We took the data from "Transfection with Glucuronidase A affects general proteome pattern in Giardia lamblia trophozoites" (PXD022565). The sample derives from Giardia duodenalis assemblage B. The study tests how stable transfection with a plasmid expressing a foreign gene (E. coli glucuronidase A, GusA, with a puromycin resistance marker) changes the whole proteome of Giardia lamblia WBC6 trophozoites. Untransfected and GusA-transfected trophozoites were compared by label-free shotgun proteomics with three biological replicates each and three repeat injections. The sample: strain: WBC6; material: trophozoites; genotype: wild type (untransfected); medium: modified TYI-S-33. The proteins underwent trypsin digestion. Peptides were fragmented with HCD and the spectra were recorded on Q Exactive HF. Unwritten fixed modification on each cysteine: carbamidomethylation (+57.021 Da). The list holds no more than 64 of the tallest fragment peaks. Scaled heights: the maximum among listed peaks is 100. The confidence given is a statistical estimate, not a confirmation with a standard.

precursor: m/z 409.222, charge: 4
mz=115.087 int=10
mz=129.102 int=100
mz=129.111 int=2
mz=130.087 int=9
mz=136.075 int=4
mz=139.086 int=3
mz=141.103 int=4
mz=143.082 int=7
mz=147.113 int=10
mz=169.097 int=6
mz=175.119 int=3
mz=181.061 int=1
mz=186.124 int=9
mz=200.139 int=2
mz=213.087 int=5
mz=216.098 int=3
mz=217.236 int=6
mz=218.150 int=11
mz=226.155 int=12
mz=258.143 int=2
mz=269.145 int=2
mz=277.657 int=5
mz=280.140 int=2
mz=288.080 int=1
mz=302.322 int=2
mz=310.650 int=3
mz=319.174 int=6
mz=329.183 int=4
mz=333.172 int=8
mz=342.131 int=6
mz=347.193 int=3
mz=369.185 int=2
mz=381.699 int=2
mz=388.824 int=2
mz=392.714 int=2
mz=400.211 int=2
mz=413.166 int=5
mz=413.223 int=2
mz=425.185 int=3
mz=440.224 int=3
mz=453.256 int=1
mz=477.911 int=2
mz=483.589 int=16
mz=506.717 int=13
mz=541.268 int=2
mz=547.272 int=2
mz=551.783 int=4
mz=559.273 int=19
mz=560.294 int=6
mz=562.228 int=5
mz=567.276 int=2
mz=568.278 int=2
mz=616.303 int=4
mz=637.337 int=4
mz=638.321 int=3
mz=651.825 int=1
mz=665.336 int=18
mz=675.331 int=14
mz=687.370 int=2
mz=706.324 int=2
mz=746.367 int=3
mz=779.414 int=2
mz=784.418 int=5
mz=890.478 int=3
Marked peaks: 147.113 is y1; 218.150 is y2; 347.193 is y3; 559.273 is y5; 280.140 is y5++; 687.370 is y6; 784.418 is y7; 392.714 is y7++; 483.589 is y13+++; 186.124 is b2; 277.657 is b5++; 129.102 is y1-H2O; 130.087 is y1-NH3; 200.139 is y2-H2O; 329.183 is y3-H2O; 541.268 is y5-H2O; 169.097 is b2-NH3; 269.145 is b5-NH3++; 342.131 is internal PDE; 369.185 is internal PDR; 413.166 is internal PDEA; 440.224 is internal PDRA; 453.256 is internal RAPQ; 567.276 is internal PKPDE; 665.336 is internal PDRAPQ
Best candidate: GKPDRAPQPKPDEAK
Assignment confidence: 99%
Modified residues: none
Explained intensity: 60%
Backbone bonds with an ion: 8 of 14
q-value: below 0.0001
Measured neutral mass: 1632.859 Da
Order taken from the database: G1-K2, P3-R5, A6-Q8, P11-D12